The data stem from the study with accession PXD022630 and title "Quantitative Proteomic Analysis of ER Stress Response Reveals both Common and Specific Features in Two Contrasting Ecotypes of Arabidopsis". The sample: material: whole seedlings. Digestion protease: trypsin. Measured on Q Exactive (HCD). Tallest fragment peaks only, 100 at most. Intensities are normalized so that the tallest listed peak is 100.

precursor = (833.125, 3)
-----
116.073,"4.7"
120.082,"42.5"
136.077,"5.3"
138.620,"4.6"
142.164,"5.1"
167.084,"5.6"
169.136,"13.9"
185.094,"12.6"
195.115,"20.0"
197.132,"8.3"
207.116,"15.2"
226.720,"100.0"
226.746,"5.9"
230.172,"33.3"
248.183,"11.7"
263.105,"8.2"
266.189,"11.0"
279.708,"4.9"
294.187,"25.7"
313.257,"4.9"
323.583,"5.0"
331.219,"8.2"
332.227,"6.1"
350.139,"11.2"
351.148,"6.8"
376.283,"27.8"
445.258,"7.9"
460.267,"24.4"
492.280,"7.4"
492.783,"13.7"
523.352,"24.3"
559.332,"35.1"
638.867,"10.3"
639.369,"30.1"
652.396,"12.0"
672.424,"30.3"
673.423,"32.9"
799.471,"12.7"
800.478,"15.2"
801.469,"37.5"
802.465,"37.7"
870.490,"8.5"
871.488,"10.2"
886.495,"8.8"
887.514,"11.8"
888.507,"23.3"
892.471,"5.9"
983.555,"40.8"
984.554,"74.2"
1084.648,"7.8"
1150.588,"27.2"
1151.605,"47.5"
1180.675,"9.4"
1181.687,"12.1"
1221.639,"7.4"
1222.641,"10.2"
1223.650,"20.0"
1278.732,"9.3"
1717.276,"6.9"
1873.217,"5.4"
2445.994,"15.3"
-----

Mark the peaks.
376.283 → y1
523.352 → y2
652.396 → y3
799.471 → y4
886.495 → y5
983.555 → y6
492.280 → y6++
638.867 → y9++
331.219 → b1
460.267 → b2
559.332 → b3
672.424 → b4
801.469 → b5
888.507 → b6
1150.588 → b8
1221.639 → b9
870.490 → b6-H2O
294.187 → PPV internal
350.139 → SFD internal
120.082 → imm(F)
230.172 → tag ion
802.465 → b5 isotope
1222.641 → b9 isotope

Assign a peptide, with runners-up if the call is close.
(+229.16)-TEVLESFDAPPVPSFEFK(+229.16)
Conf.: 0.99

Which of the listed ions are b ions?
b1, b2, b3, b4, b5, b6, b8 and b9.

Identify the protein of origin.
Mitochondrial import inner membrane translocase subunit TIM17-2 (TIM17-2, Q9SP35), residues 226 to 243; it is shared, with other genes numbering 5.

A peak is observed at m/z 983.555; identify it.
Assignment for m/z 983.555: y6, i.e. the last 6 residues (PSFEFK), charge 1+.

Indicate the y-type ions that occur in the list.
y1, y2, y3, y4, y5, y6 and y9.